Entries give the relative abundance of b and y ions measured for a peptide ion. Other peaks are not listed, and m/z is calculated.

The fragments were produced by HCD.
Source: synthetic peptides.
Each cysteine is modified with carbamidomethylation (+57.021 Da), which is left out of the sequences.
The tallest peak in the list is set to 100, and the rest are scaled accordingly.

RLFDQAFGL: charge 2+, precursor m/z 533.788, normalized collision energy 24
(132.102,22) "y1", (189.123,81) "y2", (270.192,1) "b2", (330.677,6) "b5(2+)", (336.192,29) "y3", (366.195,19) "b6(2+)",
(407.229,3) "y4", (417.261,3) "b3", (439.730,9) "b7(2+)", (468.240,13) "b8(2+)", (532.288,6) "b4", (660.346,20) "b5",
(731.383,100) "b6", (878.452,88) "b7", (935.473,34) "b8"

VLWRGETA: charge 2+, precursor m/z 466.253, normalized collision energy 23
(191.103,11) "y2", (213.160,31) "b2", (416.719,6) "y7(2+)", (421.730,5) "b7(2+)", (533.268,5) "y5", (555.340,3) "b4",
(719.347,100) "y6", (741.404,17) "b6", (832.431,22) "y7", (842.452,8) "b7"

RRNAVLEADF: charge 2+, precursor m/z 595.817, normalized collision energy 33
(166.086,9) "y1", (281.113,8) "y2", (299.183,3) "b5(2+)", (313.210,1) "b2", (352.150,1) "y3", (355.725,4) "b6(2+)",
(420.246,27) "b7(2+)", (455.764,7) "b8(2+)", (513.278,100) "b9(2+)", (839.485,1) "b7"

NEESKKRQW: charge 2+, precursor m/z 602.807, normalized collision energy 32
(205.097,100) "y1", (244.093,17) "b2", (333.156,2) "y2", (373.135,7) "b3", (416.743,5) "y6(2+)", (481.264,12) "y7(2+)",
(489.257,11) "y3", (500.762,6) "b8(2+)", (545.786,10) "y8(2+)", (617.352,15) "y4", (716.357,2) "b6", (745.447,7) "y5",
(832.479,24) "y6", (872.458,2) "b7", (961.521,18) "y7"

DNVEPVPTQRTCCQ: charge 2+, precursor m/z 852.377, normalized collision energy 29
(147.076,3) "y1", (230.077,65) "b2", (307.107,6) "y2", (329.146,43) "b3", (458.188,19) "b4", (467.138,3) "y3",
(525.726,42) "y8(2+)", (555.241,5) "b5", (575.261,1) "y9(2+)", (623.787,19) "y10(2+)", (654.309,6) "b6", (688.308,3) "y11(2+)",
(724.286,5) "y5", (953.393,3) "y7", (1050.446,100) "y8", (1136.569,1) "b10", (1149.514,5) "y9", (1246.567,68) "y10",
(1375.609,6) "y11", (1397.648,1) "b12"

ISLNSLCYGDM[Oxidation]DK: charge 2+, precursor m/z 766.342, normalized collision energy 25
(147.113,4) "y1", (201.123,36) "b2", (262.140,6) "y2", (314.207,6) "b3", (409.175,14) "y3", (428.250,17) "b4",
(452.662,2) "y7(2+)", (509.204,3) "y8(2+)", (515.282,13) "b5", (524.202,9) "y4", (552.720,3) "y9(2+)", (581.224,47) "y5",
(609.742,11) "y10(2+)", (628.366,6) "b6", (666.284,29) "y11(2+)", (709.800,9) "y12(2+)", (744.287,50) "y6", (788.397,2) "b7",
(904.318,100) "y7", (951.460,2) "b8", (1017.402,49) "y8", (1104.434,63) "y9", (1123.509,2) "b10", (1218.477,63) "y10",
(1331.561,17) "y11", (1418.593,18) "y12"

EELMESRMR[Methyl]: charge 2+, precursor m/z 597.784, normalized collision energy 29
(189.135,33) "y1", (259.092,41) "b2", (282.158,32) "y4(2+)", (372.177,19) "b3", (412.199,6) "y6(2+)", (468.741,100) "y7(2+)",
(533.263,64) "y8(2+)", (563.308,9) "y4", (692.351,7) "y5", (823.391,6) "y6", (875.393,9) "b7", (1006.433,10) "b8"